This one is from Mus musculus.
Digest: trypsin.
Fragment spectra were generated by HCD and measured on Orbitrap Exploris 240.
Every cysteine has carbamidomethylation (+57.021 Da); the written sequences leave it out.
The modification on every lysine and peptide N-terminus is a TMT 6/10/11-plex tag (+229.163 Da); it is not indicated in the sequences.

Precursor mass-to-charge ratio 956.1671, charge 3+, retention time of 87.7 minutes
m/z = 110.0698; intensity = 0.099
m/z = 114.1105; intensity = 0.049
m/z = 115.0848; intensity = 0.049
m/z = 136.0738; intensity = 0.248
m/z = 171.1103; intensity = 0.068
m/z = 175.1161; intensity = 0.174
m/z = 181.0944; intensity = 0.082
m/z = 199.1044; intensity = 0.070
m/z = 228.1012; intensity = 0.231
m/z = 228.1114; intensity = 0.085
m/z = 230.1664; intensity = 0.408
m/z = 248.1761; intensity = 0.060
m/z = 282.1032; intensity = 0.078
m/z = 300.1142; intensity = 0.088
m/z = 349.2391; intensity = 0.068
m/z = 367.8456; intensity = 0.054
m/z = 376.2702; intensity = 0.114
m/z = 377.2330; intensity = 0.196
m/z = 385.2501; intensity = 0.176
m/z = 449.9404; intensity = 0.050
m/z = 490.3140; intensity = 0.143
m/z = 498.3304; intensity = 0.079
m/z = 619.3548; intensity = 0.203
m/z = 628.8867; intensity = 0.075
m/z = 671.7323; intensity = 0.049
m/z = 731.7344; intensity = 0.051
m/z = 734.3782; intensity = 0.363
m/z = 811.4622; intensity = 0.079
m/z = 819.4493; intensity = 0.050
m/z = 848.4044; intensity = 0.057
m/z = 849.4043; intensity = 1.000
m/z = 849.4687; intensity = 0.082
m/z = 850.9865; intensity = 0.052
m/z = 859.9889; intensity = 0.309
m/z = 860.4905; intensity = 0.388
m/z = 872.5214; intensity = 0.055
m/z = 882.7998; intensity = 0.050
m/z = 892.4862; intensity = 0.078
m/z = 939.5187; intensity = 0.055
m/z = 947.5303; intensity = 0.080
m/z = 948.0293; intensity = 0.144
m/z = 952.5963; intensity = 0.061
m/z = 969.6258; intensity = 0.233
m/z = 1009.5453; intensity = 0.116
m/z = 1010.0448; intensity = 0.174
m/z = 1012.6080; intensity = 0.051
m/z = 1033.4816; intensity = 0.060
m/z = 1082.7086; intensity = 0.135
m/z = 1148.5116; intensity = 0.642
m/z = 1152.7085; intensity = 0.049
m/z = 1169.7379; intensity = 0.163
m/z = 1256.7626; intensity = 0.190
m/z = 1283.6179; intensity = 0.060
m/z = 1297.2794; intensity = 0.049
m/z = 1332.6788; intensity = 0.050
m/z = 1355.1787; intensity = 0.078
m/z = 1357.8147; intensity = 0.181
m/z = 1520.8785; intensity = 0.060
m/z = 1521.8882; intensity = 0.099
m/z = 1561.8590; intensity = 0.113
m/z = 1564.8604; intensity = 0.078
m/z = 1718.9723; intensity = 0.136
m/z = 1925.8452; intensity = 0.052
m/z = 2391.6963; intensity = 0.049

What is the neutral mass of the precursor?
Mass (neutral) 2865.479 Da, computed as (m/z − 1.00728) × 3.

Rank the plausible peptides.
FLEDDPSDPTYTSSLGGKIPIR
Confidence in the match: 0.99

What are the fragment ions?
y1 175.1161, y3 385.2501, y4 498.3304, y7 969.6258, y8 1082.7086, y9 1169.7379, y10 1256.7626, y10(2+) 628.8867, y11 1357.8147, y12 1520.8785, y13(2+) 811.4622, y14 1718.9723, y14(2+) 859.9889, y17(2+) 1009.5453, b1 377.2330, b2 490.3140, b3 619.3548, b4 734.3782, b5 849.4043, b7 1033.4816, b8 1148.5116, y7-NH3 952.5963, y9-NH3 1152.7085, y14-H2O(2+) 850.9865, a1 349.2391, internal LG 171.1103, internal PT-H2O 181.0944, internal PT 199.1044, internal DPS-H2O 282.1032, internal DPS 300.1142, imm Y 136.0738, whole tag 230.1664, y14(2+) 13C 860.4905, y17(2+) 13C 1010.0448, y12 13C 1521.8882

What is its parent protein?
Ephrin type-B receptor 3 (Ephb3, P54754), residues 777 to 798.

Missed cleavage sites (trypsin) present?
1 in total, after K18.

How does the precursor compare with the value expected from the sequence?
The theoretical value, m/z 956.1795, yields a relative error of -12.9 ppm.

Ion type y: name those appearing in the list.
y1, y3, y4, y7, y8, y9, y10, y11, y12, y13, y14 and y17.